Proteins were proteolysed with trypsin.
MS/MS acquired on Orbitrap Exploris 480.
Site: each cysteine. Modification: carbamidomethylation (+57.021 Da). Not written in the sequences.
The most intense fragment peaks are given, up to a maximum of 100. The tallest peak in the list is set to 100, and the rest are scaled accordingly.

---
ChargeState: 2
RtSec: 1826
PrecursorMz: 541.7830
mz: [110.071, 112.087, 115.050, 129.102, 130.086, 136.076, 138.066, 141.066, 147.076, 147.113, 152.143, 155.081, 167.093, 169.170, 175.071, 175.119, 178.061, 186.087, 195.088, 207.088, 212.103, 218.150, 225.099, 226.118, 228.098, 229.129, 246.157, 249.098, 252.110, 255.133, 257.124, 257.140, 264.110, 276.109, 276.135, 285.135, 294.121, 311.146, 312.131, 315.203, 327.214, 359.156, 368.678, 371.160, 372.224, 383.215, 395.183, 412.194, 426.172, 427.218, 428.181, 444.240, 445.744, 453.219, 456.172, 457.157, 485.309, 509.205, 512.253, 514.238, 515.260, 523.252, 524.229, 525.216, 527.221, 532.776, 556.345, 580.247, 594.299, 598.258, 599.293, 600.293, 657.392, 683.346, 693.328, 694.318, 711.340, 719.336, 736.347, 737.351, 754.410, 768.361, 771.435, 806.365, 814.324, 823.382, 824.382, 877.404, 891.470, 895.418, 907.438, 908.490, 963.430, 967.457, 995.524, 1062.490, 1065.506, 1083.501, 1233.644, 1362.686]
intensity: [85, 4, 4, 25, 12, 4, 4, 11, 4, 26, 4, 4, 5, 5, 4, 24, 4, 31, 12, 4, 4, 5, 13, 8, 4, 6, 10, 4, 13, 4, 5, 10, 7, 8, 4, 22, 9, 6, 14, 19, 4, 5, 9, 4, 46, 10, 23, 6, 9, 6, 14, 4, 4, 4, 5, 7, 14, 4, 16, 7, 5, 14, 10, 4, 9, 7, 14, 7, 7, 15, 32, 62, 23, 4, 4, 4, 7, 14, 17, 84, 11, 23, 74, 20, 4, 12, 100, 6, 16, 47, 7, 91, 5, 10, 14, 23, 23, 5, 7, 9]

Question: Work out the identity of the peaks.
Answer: 147.11 = y1 +K | 218.15 = y2 +A | 315.20 = y3 +P | 372.22 = y4 +G | 485.31 = y5 +I | 556.35 = y6 +A | 657.39 = y7 +T | 771.44 = y8 +N | 908.49 = y9 +H | 995.52 = y10 +S | 175.07 = b2 +SS | 312.13 = b3 +H | 426.17 = b4 +N | 527.22 = b5 +T | 598.26 = b6 +A | 711.34 = b7 +I | 768.36 = b8 +G | 129.10 = y1-H2O | 130.09 = y1-NH3 | 754.41 = y8-NH3 | 891.47 = y9-NH3 | 445.74 = y9-H2O²⁺ | 294.12 = b3-H2O | 509.21 = b5-H2O | 580.25 = b6-H2O | 693.33 = b7-H2O | 694.32 = b7-NH3 | 147.08 = a2 | 683.35 = a7 | 532.78 = parent-H2O²⁺ | 226.12 = int. GPA | 110.07 = immonium H

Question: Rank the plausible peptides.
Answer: SSHNTAIGPAK - 0.99

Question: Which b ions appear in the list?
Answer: b2, b3, b4, b5, b6, b7 and b8.

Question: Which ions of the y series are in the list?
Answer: y1, y2, y3, y4, y5, y6, y7, y8, y9 and y10.

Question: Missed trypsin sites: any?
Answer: None were missed.